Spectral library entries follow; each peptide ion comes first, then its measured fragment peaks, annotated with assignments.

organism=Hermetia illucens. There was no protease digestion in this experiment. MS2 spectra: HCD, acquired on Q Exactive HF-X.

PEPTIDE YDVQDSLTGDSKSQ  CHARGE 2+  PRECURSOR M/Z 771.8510
110.07 21
129.10 69
130.05 12 y1-NH3
136.08 64 imm. Y
147.08 22 y1
216.13 28
216.48 42
228.13 25
234.11 23 y2
244.09 17
251.10 25 a2
254.16 11
279.10 100 b2
343.16 22 internal DVQ
362.21 22 y3
370.17 12
378.17 23 b3
449.23 38 y4
489.23 15
576.27 13
609.38 36
621.28 41 y6
722.33 57 y7
727.44 14
741.78 37
742.11 47
742.44 33
743.46 25
747.78 37
748.11 52
748.44 31
760.45 12
765.78 56
766.12 64
766.45 41
835.42 17 y8
922.45 25 y9
1037.48 29 y10
1095.61 16
1148.51 13 y11-NH3
Assignment confidence: confident, 99%

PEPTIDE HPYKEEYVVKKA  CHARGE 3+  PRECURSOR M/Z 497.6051
110.07 100 imm. H
116.07 5
120.08 3
127.09 4
129.07 4
129.10 70
130.05 5
136.08 17 imm. Y
138.07 4
147.11 3
156.08 20
172.11 3
195.11 3
201.12 4 y2-NH3
217.43 3
217.45 4
218.15 17 y2
228.17 7 internal VK
233.13 9 internal PY-CO
235.12 12 b2
237.09 6
257.20 7 internal KK
261.12 4 internal PY
263.14 3 internal YV
283.06 3
300.09 3
306.11 4
346.25 7 y3
356.27 2 internal VKK
380.17 7 b3-H2O
392.69 3 b6^2
445.31 5 y4
460.22 3
480.22 3
509.75 4
544.38 3 y5
580.77 3
647.31 2 internal PYKEE
677.37 4 y11^2
909.44 3
Assignment confidence: confident, 99%